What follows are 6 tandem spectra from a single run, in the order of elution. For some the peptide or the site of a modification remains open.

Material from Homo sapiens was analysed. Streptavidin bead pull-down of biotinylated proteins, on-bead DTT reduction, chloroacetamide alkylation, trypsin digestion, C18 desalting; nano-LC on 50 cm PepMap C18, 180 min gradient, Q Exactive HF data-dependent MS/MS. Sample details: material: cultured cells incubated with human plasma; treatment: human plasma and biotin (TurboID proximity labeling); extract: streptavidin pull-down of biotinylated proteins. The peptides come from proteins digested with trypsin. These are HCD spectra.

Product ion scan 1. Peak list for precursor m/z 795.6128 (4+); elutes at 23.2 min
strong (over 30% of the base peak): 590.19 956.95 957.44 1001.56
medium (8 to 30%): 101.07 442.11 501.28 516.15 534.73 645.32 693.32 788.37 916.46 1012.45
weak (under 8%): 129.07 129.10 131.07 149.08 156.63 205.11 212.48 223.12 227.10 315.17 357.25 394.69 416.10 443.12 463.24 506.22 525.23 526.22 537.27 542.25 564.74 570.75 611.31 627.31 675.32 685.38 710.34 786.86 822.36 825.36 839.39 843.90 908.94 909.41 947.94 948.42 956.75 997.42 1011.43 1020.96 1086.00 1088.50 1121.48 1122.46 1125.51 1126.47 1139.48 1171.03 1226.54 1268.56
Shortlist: {"(+26)-QGSKDPAEGDGAQPEETPRDGDKPEETQGK": "very weak"}
Precursor neutral mass: 3178.422 Da
Peak labels:
mz,ion
101.07,imm(Q)
129.10,y1-H2O
315.17,y3-NH3
394.69,y7++
506.22,b10++
525.23,b5-NH3
526.22,b11-NH3++
534.73,b11++
542.25,b5
693.32,b7-NH3
710.34,b7
788.37,y7
822.36,b8-NH3
839.39,b8
843.90,y15++
916.46,y8
947.94,y17-H2O++
948.42,y17-NH3++
956.95,y17++
1011.43,b10
1012.45,y18-NH3++
1020.96,y18++
1088.50,y10
1121.48,b12-H2O
1122.46,b12-NH3
1139.48,b12
1171.03,y22++
1226.54,y23-H2O++

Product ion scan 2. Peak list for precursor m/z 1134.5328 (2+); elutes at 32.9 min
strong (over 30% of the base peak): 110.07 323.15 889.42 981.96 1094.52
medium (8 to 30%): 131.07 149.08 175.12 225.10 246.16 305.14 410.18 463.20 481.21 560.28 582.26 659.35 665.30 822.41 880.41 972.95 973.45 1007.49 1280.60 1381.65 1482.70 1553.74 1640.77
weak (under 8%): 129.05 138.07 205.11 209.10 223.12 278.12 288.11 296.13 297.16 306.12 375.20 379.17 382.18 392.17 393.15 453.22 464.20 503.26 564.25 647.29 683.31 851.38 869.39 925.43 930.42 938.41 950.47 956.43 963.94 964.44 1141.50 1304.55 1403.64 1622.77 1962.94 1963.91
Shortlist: {"FRC(cam)SAKEQYFIPGTEDYR selected as M+1": "moderate"}
Precursor neutral mass: 2267.051 Da (M+1 peak)
Peak labels:
mz,ion
175.12,y1
453.22,y3
464.20,b3
564.25,y4-H2O
582.26,y4
665.30,y5-H2O
683.31,y5
950.47,y8
956.43,b16-H2O++
973.45,y16-H2O++
1007.49,b8
1963.91,y16

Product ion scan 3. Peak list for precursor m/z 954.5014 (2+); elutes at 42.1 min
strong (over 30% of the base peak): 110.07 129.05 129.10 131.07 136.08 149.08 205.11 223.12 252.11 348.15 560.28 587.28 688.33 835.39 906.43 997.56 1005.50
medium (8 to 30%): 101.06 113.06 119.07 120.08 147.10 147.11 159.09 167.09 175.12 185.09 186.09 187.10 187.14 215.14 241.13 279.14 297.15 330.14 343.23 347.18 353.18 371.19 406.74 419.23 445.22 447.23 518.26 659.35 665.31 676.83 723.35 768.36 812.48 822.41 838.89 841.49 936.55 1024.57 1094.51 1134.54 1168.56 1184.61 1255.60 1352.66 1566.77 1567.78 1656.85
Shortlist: unassigned
Precursor neutral mass: 1906.988 Da

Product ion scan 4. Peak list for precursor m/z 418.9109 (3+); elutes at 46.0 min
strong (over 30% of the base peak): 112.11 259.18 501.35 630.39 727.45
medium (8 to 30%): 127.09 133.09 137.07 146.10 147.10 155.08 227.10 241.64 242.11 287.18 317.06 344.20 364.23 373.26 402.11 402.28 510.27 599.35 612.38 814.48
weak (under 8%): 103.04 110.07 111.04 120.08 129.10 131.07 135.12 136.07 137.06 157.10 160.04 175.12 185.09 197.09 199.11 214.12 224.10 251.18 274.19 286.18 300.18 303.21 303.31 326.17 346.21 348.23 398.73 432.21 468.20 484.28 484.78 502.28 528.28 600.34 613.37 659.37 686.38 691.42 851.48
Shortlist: {"(+26)-FIGPSPEVVRK": "strong"}
Mods: an acetaldehyde adduct on the N-terminus | Theoretical neutral mass: 1253.7132 Da | Protein's organism: Homo sapiens | Precursor neutral mass: 1253.711 Da | Order not fixed by the main ion series: F1-I2, R10-K11
Peak labels:
mz,ion
120.08,imm(F)
127.09,int(GP-CO)
129.10,y1-H2O
146.10,a1
155.08,int(GP)
157.10,int(PS-CO)
185.09,int(PS)
199.11,int(PE-CO)
224.10,int(GPS-H2O)
227.10,int(PE)
242.11,int(GPS)
251.18,y4++
259.18,a2
286.18,y2-NH3
287.18,b2
303.21,y2
326.17,int(PEV)
344.20,b3
364.23,y6++
398.73,y7-H2O++
402.28,y3
484.78,y9++
501.35,y4
510.27,b5-H2O
528.28,b5
612.38,y5-H2O
613.37,y5-NH3
630.39,y5
727.45,y6
814.48,y7

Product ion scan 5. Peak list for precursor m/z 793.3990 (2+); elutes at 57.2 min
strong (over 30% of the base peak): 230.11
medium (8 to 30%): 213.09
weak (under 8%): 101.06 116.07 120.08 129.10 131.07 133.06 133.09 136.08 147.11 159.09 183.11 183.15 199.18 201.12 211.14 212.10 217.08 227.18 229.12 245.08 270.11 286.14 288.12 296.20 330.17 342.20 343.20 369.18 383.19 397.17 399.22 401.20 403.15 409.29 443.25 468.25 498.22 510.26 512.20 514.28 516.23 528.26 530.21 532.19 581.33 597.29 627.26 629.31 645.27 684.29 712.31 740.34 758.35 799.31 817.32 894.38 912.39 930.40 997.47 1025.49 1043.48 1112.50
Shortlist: {"ILDTADEN(deam)GLLSLPN": "very strong"}
Mods: deamidation on N8 | Molecular formula: C68H112N16O27 | Theoretical neutral mass: 1584.7883 Da | Protein's organism: Homo sapiens | Precursor neutral mass: 1584.783 Da | Order not fixed by the main ion series: N8-G9, L11-S12
Peak labels:
mz,ion
133.06,y1
183.11,int(LS-H2O)
183.15,int(LP-CO)
199.18,a2
201.12,int(LS)
211.14,int(LP)
212.10,y2-H2O
213.09,y2-NH3
217.08,int(DT)
227.18,b2
229.12,int(LD)
230.11,y2
245.08,int(DE)
270.11,int(DTA-H2O)
286.14,int(N(deam)GL)
288.12,int(DTA)
330.17,int(LDT)
342.20,b3
343.20,y3
399.22,int(N(deam)GLL)
401.20,int(LDTA)
403.15,int(DTAD)
443.25,b4
514.28,b5
629.31,b6
740.34,b7-H2O
758.35,b7
912.39,b9-H2O
930.40,b9
1043.48,b10

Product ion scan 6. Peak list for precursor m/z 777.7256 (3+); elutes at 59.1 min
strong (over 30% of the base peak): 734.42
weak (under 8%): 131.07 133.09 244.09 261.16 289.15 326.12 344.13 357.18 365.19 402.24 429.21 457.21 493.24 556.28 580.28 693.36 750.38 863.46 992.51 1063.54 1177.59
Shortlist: {"C(pyrocam)SLLVLENELNAELGLSGASMK": "moderate"}
Precursor neutral mass: 2330.155 Da
Peak labels:
mz,ion
326.12,b3-H2O
344.13,b3
357.18,int(LEN)
365.19,y3
457.21,b4
493.24,y5
556.28,b5
580.28,y6
693.36,y7
750.38,y8
863.46,y9
992.51,y10
1063.54,y11
1177.59,y12